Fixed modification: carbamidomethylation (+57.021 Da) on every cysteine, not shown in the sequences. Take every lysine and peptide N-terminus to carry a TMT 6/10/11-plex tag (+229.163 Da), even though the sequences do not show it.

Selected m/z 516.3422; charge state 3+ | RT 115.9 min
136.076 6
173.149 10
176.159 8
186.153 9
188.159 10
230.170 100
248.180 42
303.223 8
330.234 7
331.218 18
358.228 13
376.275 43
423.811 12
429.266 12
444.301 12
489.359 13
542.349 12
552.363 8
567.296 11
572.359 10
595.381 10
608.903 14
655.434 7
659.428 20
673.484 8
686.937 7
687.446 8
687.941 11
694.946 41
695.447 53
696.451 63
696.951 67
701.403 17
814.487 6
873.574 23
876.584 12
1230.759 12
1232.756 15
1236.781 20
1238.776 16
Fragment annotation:
- y_1 +K, 376.28
- y_3^2 +LK, 423.81
- y_5^2 +QE, 552.36
- y_6^2 +L, 608.90
- b_1 +T, 331.22
- b_2 +L, 444.30
- b_3 +Q, 572.36
- b_4 +E, 701.40
- b_5 +L, 814.49
- a_1, 303.22
- cleaved tag, 230.17
Shortlist: {"TLQELKK": "98%"}
Chemical formula: C62[13C]12H130N13[15N]3O18
Intensity explained: 31%
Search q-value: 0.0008
Protein: Apolipoprotein B-100 (APOB, P04114)

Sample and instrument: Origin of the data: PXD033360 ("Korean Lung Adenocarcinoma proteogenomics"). The sample is from Homo sapiens. Sample details: material: lung tissue; clinical group: never-smoker lung adenocarcinoma without EGFR or ALK alteration; extract: tryptic peptides, high-pH reversed-phase fraction, global proteome; fraction: 20. Proteins were cut into peptides with trypsin. Instrument and fragmentation method: Q Exactive, HCD.